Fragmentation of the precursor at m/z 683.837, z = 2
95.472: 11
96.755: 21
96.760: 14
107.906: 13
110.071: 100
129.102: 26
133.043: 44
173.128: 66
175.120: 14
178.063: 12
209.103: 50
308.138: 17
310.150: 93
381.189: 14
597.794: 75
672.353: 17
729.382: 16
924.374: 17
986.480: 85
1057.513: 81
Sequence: TAHAGEAGPAESIR (0.90)
Modified residues: none
Chemical formula: C56H91N19O21
Bond coverage: 6 of 13
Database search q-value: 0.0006
From protein: adenosine deaminase (TRIADDRAFT_61079, B3S9Z4)
Observed mass: 1365.659 Da
Order taken from the database: T1-A2, G5-A7, P9-I13
Fragment assignments: 175.120 y1, 672.353 y6, 729.382 y7, 986.480 y10, 1057.513 y11, 597.794 y12 2+, 310.150 b3, 381.189 b4, 209.103 int. AH, 110.071 imm H

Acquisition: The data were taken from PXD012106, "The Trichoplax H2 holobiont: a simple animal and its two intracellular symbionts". Organism(s): Trichoplax sp. H2. FASP digestion of pooled Trichoplax (10 or 30 animals), 0.8-3 ug peptide, nanoLC 75 cm C18 column with 460 min gradient, Q Exactive Plus. Digestion protease: trypsin. Fragmentation: HCD.